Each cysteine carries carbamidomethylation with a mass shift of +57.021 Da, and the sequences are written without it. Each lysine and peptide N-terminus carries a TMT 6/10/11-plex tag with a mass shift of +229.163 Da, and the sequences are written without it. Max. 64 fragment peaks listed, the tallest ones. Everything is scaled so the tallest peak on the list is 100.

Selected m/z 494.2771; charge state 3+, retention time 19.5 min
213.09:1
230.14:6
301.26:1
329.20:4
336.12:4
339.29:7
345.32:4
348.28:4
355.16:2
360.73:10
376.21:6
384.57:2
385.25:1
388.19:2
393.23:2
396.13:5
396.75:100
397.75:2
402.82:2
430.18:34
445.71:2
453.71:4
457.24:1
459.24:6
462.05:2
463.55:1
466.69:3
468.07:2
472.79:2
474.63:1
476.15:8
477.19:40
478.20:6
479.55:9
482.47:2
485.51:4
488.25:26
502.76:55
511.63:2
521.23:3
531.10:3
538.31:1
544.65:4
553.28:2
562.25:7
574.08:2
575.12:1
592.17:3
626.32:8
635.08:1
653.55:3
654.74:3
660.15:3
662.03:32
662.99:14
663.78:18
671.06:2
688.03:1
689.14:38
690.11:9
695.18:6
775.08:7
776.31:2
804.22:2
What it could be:
1. YGARDPDTK	confident
Mods: only the fixed ones | Theoretical neutral mass: 1479.8087 Da | Share of listed intensity explained: 55% | Cleavages seen: 6 of 8 | From protein: Glutamate receptor 1 (Gria1, P23818) | Taxon: Mus musculus | Measured neutral mass: 1479.809 Da
Explained peaks:
376.21 → y1 +K
477.19 → y2 +T
592.17 → y3 +D
689.14 → y4 +P
345.32 → y4²⁺
521.23 → b3 +YGA
339.29 → b4²⁺ +R
396.75 → b5²⁺ +D
502.76 → b7²⁺ +PD
459.24 → y2-H2O
488.25 → precursor-H2O³⁺
478.20 → y2 isotope
690.11 → y4 isotope

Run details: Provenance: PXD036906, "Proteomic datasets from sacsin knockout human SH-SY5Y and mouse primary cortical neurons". The sample derives from Mus musculus. Proteolysis was carried out with trypsin. Fragmentation used: CID. The fragment scans are low resolution (about ±0.5 m/z).